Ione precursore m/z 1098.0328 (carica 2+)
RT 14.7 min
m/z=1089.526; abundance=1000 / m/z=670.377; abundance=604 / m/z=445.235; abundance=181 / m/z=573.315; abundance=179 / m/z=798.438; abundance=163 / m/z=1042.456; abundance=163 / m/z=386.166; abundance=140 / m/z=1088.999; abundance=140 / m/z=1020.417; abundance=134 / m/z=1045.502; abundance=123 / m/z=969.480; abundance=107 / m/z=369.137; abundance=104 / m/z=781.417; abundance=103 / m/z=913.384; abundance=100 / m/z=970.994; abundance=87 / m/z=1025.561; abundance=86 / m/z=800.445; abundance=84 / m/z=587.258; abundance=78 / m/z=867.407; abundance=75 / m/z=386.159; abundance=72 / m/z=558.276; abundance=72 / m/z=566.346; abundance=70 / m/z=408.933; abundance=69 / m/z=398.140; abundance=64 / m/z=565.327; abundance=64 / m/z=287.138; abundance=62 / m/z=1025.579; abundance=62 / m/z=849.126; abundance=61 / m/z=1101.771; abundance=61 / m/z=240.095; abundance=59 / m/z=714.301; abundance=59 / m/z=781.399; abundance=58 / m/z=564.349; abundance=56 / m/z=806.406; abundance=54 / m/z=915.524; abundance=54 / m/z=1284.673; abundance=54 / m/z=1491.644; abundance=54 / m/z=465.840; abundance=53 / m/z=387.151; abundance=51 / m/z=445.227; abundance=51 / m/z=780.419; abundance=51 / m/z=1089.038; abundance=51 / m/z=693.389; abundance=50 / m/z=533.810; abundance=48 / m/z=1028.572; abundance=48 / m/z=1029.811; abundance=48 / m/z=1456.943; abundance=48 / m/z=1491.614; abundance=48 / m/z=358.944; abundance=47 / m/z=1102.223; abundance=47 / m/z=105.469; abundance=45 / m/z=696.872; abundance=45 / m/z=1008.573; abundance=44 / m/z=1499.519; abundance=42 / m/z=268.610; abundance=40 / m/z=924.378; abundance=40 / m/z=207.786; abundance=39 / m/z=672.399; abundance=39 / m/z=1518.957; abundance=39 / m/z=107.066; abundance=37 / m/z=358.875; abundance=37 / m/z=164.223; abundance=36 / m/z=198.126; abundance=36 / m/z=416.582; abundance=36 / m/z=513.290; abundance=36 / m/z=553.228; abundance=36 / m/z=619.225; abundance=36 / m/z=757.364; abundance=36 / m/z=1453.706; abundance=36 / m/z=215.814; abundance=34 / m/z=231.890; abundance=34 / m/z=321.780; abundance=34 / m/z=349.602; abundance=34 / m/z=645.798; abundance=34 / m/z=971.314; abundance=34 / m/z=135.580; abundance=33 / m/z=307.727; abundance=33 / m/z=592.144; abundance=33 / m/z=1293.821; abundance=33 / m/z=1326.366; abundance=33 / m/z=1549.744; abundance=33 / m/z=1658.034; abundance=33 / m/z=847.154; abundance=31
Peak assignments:
y4 445.227
y5 573.315
y6 670.377
y7 798.438
y9 1025.561
y9 2+ 513.290
y17 2+ 969.480
b3 386.166
b6 714.301
b8 913.384
b18 2+ 1045.502
y7-H2O 780.419
y7-NH3 781.417
b2-H2O 240.095
b3-NH3 369.137
b15-NH3 2+ 867.407
p-H2O 2+ 1089.038
p-NH3 2+ 1089.526
Putative peptide: QEQAQEQAQEQVQPKPLES (secure, 99%)
Modified residues: none
Elemental formula: C91H147N27O36
Precursor error: +0.4 ppm
Share of listed intensity explained: 47%
Bond coverage: 10 of 18
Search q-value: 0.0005
Protein's organism: Mus musculus
Neutral mass: 2194.051 Da
Residues whose order the peaks leave open: Q1-E2, A4-E6, Q7-A8, Q9-E10, Q11-V12, P16-E18

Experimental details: Sample: Mus musculus. Conditions of this sample: material: plasma; extract: endogenous peptide extract. The peptides were not produced by a protease digestion step. The peptides were measured on timsTOF HT.